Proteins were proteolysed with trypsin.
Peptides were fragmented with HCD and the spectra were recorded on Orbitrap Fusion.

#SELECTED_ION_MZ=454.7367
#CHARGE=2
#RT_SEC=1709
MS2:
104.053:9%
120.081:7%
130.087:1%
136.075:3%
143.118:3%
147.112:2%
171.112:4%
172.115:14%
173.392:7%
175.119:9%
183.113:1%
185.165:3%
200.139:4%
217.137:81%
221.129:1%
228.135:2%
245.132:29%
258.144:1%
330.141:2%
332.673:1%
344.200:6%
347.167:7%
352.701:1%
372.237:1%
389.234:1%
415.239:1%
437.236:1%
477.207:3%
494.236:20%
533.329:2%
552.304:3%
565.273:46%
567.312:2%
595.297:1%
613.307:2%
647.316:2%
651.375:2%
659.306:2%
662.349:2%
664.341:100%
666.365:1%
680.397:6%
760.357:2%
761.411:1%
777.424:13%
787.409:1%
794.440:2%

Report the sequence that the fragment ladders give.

Precursor (2+) at m/z 454.7367: neutral mass 907.459 Da.

Reading the y ions from the C-terminus, with water plus a proton (19.018) as the start:
y1 175.119: +156.101 = R
y3 347.167: +172.048 = a gap that fits D + G (order open)
y4 494.236: +147.069 = F
y5 565.273: +71.037 = A
y6 664.341: +99.068 = V
y7 777.424: +113.083 = L/I
Subtract the last y ion from the whole peptide (MH+): 131.04 = M

b ladder, starting at 1.007 for a proton, read from the N-terminus:
b2 245.132: +244.125 = a gap that fits F + P, or L/I + M (order open)
b3 344.200: +99.068 = V
b4 415.239: +71.039 = A

So far the sequence reads MLVAF[gap 172.048]R, with masses in place of the unread parts. L = Leu or Ile.

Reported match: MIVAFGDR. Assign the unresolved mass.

172.048: GD, 172.048 by calculation
Total: 907.459 Da calculated, 907.459 Da from the precursor.

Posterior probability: 0.99
Fragment matches:
* 664.341 = y6
* 217.137 = a2
* 565.273 = y5
* 245.132 = b2
* 494.236 = y4
* 777.424 = y7
* 104.053 = immonium M
* 175.119 = y1
* 347.167 = y3
* 120.081 = immonium F
* 344.200 = b3
* 171.112 = internal VA
* 143.118 = internal VA-28
* 477.207 = y4-17
* 330.141 = y3-17
* 647.316 = y6-17
* 415.239 = b4
* 332.673 = y6^2